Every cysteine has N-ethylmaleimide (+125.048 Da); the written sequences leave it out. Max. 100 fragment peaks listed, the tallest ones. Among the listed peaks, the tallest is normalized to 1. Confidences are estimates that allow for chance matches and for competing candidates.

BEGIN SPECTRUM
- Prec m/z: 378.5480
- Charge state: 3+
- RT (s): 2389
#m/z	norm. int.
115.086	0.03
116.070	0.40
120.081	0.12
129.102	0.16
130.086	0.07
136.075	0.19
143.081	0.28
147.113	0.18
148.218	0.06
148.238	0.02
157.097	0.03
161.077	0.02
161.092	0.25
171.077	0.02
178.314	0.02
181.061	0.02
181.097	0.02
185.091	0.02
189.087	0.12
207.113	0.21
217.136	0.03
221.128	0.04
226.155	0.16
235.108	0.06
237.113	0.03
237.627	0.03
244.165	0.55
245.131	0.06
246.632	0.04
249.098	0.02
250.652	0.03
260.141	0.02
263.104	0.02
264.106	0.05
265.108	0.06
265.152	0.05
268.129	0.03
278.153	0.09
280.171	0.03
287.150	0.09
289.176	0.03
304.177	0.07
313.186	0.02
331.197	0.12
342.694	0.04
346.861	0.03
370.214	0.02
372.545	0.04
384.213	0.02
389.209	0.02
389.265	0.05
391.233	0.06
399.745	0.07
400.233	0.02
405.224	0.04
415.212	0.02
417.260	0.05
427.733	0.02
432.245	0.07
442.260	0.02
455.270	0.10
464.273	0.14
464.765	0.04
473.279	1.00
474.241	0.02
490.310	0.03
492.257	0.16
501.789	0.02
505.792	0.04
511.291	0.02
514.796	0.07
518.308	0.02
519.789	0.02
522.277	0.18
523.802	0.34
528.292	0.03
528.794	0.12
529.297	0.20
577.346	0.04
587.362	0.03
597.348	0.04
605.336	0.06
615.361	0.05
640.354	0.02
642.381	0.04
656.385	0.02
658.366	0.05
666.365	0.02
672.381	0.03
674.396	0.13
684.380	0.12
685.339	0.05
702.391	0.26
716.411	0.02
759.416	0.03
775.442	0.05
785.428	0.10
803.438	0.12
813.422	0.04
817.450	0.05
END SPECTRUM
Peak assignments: 473.28 y8++, 244.17 y2, 523.80 y9++, 702.39 b6, 161.09 a2, 529.30 y5, 147.11 y1, 129.10 y1-H2O, 492.26 b4, 226.16 y2-H2O, 464.27 y8-H2O++, 674.40 a6, 331.20 y3, 684.38 b6-H2O, 189.09 b2, 120.08 immonium F, 803.44 b7, 785.43 b7-H2O, 130.09 y1-NH3, 304.18 int FR, 432.25 y4, 399.75 y7++, 514.80 y9-H2O++, 391.23 y7-NH3++, 605.34 b5, 775.44 a7, 265.15 y5++, 417.26 int FRL, 372.55 precursor-H2O+++, 342.69 b6-H2O++, 246.63 b4++, 642.38 y6, 577.35 a5, 464.77 y8-NH3++, 405.22 int TFR, 237.63 b4-H2O++, 157.10 y3-H2O++, 171.08 b2-H2O, 313.19 y3-H2O, 185.09 int SP, 518.31 int TFRL, 511.29 y5-H2O, 474.24 b4-H2O
Top hit: STFRLPTSPK, 99%
Modified residues: none; Elemental formula: C51H84N14O15; Error: -1.7 ppm; Explained intensity: 63%; Backbone bonds with an ion: 9 of 9; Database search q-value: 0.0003

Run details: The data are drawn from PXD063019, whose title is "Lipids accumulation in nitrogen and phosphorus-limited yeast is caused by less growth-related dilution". Species in the dataset: Yarrowia lipolytica and Rhodotorula toruloides. Sample details: strain: IFO0880; material: cells; method: label-free data-dependent acquisition, Orbitrap Fusion Lumos. The proteins were cleaved with trypsin. MS/MS fragmentation: HCD.